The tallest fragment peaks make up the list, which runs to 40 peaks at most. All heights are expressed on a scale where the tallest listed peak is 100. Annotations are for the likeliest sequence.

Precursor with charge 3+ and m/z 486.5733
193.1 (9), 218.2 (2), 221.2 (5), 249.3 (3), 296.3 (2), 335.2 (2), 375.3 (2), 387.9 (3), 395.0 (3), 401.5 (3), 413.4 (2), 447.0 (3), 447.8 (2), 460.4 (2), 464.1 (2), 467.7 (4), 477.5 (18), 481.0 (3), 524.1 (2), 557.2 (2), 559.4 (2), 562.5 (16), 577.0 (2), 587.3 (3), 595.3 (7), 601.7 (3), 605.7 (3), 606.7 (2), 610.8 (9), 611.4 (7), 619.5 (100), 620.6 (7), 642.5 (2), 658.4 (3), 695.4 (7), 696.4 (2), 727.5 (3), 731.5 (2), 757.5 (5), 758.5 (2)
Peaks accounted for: 193.1 a2, 221.2 b2, 335.2 b3, 387.9 y6++, 460.4 y4, 562.5 y9++, 610.8 y10-NH3++ or y10-H2O++, 619.5 y10++
Candidate: GYNYGEWKLEAK
Estimated confidence: high
Chemical formula: C68H96N16O20 | Error: -0.4 ppm | Share of listed intensity explained: 56% | Bond coverage: 4 of 11 | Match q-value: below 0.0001 | Order not shown by the fragments: G1-Y2, Y4-E6, W7-K8, L9-K12

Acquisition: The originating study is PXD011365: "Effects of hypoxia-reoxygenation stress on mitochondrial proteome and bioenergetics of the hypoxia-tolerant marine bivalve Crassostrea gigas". The specimen is from Magallana gigas. Sample details: material: gill mitochondria; extract: phosphoprotein-enriched mitochondrial proteins. Protease: trypsin. Fragment m/z values are accurate only to about 0.5.